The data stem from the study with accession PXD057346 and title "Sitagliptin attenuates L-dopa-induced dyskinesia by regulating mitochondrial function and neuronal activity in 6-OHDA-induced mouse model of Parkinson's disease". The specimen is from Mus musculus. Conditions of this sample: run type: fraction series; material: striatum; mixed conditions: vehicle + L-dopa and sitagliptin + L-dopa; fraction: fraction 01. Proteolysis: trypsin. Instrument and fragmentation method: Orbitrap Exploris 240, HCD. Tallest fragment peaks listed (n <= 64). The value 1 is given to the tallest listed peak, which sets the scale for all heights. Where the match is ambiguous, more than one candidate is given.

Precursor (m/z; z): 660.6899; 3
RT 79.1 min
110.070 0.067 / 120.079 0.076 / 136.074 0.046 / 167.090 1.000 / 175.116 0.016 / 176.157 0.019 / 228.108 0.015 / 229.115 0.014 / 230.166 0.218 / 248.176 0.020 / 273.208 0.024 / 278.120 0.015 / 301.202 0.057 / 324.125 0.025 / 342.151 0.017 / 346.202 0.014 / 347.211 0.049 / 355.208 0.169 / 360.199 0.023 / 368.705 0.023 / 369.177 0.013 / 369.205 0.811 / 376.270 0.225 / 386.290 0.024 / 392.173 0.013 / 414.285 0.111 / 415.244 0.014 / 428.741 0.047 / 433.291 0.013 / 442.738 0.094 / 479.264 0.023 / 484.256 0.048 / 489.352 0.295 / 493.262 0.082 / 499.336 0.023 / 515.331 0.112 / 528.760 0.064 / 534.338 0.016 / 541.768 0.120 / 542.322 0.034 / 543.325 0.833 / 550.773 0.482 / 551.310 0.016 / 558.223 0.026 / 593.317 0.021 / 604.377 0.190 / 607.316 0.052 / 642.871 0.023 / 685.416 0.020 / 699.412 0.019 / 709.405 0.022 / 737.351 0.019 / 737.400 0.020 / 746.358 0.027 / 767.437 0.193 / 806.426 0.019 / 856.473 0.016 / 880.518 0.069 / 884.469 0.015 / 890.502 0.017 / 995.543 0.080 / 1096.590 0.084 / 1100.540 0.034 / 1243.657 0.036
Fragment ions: 543.33: b(3), 369.21: b(4)++, 550.77: b(7)++, 489.35: y(2), 376.27: y(1), 230.17: tag ion, 767.44: y(4), 604.38: y(3), 541.77: b(7)-H2O++, 515.33: a(3), 414.29: b(2), 442.74: b(5)++, 1096.59: y(7), 493.26: b(6)++, 995.54: y(6), 120.08: F immonium, 880.52: y(5), 110.07: H immonium, 301.20: b(1), 607.32: b(8)++, 484.26: b(6)-H2O++, 136.07: Y immonium, 1243.66: y(8), 1100.54: b(7), 746.36: b(10)++, 558.22: int. H(cam)FTD, 324.13: int. EH(cam), 386.29: a(2), 273.21: a(1), 360.20: b(4)-H2O++, 709.41: a(4), 737.40: b(4), 737.35: b(10)-H2O++, 342.15: int. H(cam)F, 856.47: a(5), 884.47: b(5), 229.12: int. DL, 392.17: int. DLY
Proposed peptides: {"(tmt)-ALEH(cam)FTDLYDIK(tmt)": "90%"}
PTMs: a TMT 6/10/11-plex tag on the N-terminus, carbamidomethylation on H4 and a TMT 6/10/11-plex tag on K12
Elemental formula: C86[13C]8H144N18[15N]2O26
Precursor error: -14.7 ppm
Explained intensity: 73%
Bonds covered: 11 of 11
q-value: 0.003
Precursor neutral mass: 1979.048 Da